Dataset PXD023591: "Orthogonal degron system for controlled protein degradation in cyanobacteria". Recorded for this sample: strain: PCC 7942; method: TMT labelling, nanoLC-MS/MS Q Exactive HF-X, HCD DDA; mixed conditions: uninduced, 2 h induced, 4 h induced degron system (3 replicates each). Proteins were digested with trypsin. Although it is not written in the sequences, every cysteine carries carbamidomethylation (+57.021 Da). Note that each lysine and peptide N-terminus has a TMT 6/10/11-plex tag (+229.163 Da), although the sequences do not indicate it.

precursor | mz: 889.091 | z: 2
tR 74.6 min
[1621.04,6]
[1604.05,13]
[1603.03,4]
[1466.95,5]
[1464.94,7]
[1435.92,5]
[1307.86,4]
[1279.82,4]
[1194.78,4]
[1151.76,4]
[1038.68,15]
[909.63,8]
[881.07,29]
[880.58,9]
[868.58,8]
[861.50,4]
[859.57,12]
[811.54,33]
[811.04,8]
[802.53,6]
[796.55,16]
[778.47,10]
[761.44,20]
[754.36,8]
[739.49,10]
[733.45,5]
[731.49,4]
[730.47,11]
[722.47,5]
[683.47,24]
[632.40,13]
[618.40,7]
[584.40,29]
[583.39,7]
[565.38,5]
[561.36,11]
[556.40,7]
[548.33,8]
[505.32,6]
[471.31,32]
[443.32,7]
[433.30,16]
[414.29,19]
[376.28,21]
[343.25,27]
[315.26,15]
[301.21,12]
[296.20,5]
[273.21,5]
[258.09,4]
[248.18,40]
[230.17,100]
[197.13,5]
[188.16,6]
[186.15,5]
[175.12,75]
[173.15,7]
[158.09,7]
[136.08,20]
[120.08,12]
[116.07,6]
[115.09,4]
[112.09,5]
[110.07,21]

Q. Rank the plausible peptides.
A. LQLVIIEPVVIRR
P(correct): 99%

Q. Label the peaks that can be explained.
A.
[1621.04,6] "unknown"
[1604.05,13] "unknown"
[1603.03,4] "unknown"
[1466.95,5] "unknown"
[1464.94,7] "unknown"
[1435.92,5] "unknown"
[1307.86,4] "unknown"
[1279.82,4] "unknown"
[1194.78,4] "unknown"
[1151.76,4] "unknown"
[1038.68,15] "b(7)"
[909.63,8] "b(6)"
[881.07,29] "unknown"
[880.58,9] "p-NH3++"
[868.58,8] "unknown"
[861.50,4] "unknown"
[859.57,12] "unknown"
[811.54,33] "unknown"
[811.04,8] "unknown"
[802.53,6] "unknown"
[796.55,16] "b(5)"
[778.47,10] "unknown"
[761.44,20] "unknown"
[754.36,8] "unknown"
[739.49,10] "y(6)"
[733.45,5] "unknown"
[731.49,4] "unknown"
[730.47,11] "unknown"
[722.47,5] "y(6)-NH3"
[683.47,24] "b(4)"
[632.40,13] "unknown"
[618.40,7] "unknown"
[584.40,29] "b(3)"
[583.39,7] "unknown"
[565.38,5] "internal PVVIR"
[561.36,11] "unknown"
[556.40,7] "a(3)"
[548.33,8] "unknown"
[505.32,6] "unknown"
[471.31,32] "b(2)"
[443.32,7] "a(2)"
[433.30,16] "unknown"
[414.29,19] "unknown"
[376.28,21] "unknown"
[343.25,27] "b(1)"
[315.26,15] "a(1)"
[301.21,12] "unknown"
[296.20,5] "internal PVV"
[273.21,5] "unknown"
[258.09,4] "unknown"
[248.18,40] "unknown"
[230.17,100] "whole tag"
[197.13,5] "unknown"
[188.16,6] "unknown"
[186.15,5] "unknown"
[175.12,75] "y(1)"
[173.15,7] "unknown"
[158.09,7] "y(1)-NH3"
[136.08,20] "unknown"
[120.08,12] "unknown"
[116.07,6] "unknown"
[115.09,4] "unknown"
[112.09,5] "imm(R-NH3)"
[110.07,21] "unknown"

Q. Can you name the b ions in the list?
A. b1, b2, b3, b4, b5, b6 and b7.

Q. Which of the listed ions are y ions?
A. y1 and y6.

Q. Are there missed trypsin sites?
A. Yes, 1: after R12.